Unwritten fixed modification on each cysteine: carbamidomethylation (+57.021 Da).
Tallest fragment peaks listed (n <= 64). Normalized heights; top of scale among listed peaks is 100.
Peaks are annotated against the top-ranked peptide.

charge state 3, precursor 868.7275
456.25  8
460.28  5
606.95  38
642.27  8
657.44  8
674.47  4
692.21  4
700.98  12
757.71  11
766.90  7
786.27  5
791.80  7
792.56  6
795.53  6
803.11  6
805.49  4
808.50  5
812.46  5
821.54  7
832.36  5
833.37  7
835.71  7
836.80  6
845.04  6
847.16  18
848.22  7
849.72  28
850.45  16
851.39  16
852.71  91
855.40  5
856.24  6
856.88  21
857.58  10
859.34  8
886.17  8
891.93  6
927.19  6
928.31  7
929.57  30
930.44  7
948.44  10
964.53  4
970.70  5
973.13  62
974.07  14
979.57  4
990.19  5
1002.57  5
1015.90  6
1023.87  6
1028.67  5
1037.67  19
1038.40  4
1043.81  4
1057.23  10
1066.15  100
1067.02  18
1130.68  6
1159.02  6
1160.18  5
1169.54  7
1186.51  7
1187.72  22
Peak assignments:
606.95 y11^2+
657.44 y12^2+ +T
700.98 y13^2+ +S
757.71 y14^2+ +L
821.54 y15^2+ +Q
886.17 y16^2+ +E
929.57 y17^2+ +S
973.13 y18^2+ +S
1037.67 y19^2+ +E
1066.15 y20^2+ +G
1130.68 y21^2+ +E
1159.02 y22^2+ +G
1187.72 y23^2+ +G
1057.23 y20-18^2+
456.25 b5-18
642.27 b7-18
Call: ETGGEGESSEQLSTPPVKEDEDVGK, firm
Modifications: none
Formula: C106H170N28O48
Calculated monoisotopic mass: 2603.1722 Da
Mass error: -4.4 ppm
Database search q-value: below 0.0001
Observed mass: 2603.161 Da
Residues whose order the peaks leave open: E1-T2, P15-K25

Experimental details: In terms of species, the sample is from Magallana gigas. Conditions of this sample: material: gill mitochondria; extract: phosphoprotein-enriched mitochondrial proteins. Digestion of the proteins employed trypsin. Fragments were measured at unit resolution, so match them within 0.5 m/z.